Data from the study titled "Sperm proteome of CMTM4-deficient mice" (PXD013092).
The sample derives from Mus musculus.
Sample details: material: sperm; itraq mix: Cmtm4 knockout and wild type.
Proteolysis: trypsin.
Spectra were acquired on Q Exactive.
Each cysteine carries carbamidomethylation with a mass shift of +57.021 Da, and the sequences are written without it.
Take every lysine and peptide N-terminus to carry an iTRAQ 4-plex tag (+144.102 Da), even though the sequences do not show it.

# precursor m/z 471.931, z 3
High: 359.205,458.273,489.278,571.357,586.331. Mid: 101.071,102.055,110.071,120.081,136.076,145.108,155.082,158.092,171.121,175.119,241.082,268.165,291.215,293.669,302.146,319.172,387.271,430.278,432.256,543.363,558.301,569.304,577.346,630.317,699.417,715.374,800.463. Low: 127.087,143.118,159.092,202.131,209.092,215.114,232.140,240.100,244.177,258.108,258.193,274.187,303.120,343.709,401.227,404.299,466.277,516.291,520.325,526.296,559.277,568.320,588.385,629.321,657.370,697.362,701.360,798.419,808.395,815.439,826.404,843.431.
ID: VDVIQEPGLSGR
How sure: very strong, 99%
Mods: only the fixed ones; Share of listed intensity explained: 75%; Bond coverage: 11 of 11; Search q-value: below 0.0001; Organism: Mus musculus; Measured neutral mass: 1412.771 Da
Peak labels:
101.071 Imm-Q
102.055 Imm-E
127.087 int(PG-28)
145.108 intact tag
155.082 int(PG)
158.092 y1-17
175.119 y1
215.114 y2-17
232.140 y2
240.100 int(QE-18)
244.177 b1
258.108 int(QE)
268.165 int(PGL)
293.669 y6^2+
302.146 y3-17
319.172 y3
359.205 b2
430.278 a3
432.256 y4
458.273 b3
489.278 y5
543.363 a4
568.320 y6-18
569.304 y6-17
571.357 b4
586.331 y6
697.362 y7-18
699.417 b5
715.374 y7
826.404 y8-17
843.431 y8